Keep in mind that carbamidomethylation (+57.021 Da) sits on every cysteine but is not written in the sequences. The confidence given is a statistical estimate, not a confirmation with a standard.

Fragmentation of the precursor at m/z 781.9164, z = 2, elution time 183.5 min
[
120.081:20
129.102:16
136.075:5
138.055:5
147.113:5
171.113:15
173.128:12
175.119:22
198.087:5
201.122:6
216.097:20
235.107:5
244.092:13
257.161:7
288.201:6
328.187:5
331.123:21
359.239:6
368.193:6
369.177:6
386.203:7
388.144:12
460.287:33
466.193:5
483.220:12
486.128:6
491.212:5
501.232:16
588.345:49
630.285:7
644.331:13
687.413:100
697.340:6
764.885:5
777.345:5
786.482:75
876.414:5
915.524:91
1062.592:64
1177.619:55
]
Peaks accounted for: 120.081 is immonium F | 171.113 is b2 | 175.119 is y1 | 198.087 is int(SQ-H2O) | 216.097 is int(SQ) | 244.092 is int(QD) | 288.201 is y2 | 328.187 is int(EVV) | 331.123 is int(SQD) | 359.239 is y3 | 368.193 is b4-H2O | 369.177 is b4-NH3 | 386.203 is b4 | 388.144 is int(GSQD) | 460.287 is y4 | 483.220 is b5-H2O | 491.212 is int(DFEV) | 501.232 is b5 | 588.345 is y5 | 630.285 is b6-H2O | 644.331 is y11-H2O++ | 687.413 is y6 | 777.345 is b7 | 786.482 is y7 | 876.414 is b8 | 915.524 is y8 | 1062.592 is y9 | 1177.619 is y10
Proposed sequence: LGSQDFEVVQTALR
Confidence: probable
Modifications: none; Molecular formula: C68H111N19O23; Error: +5.3 ppm; Intensity explained: 89%; Observed mass: 1561.818 Da; Order not fixed by the main ion series: L1-G2, S3-Q4

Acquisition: The sample was prepared from Homo sapiens. Experimental condition: strain: K562; treatment: none (nuclear proteome); extract: nuclear extract, FASP digest; method: label-free, SAX fractionation; fraction: SAX pH 8. Which fragmentation method? HCD.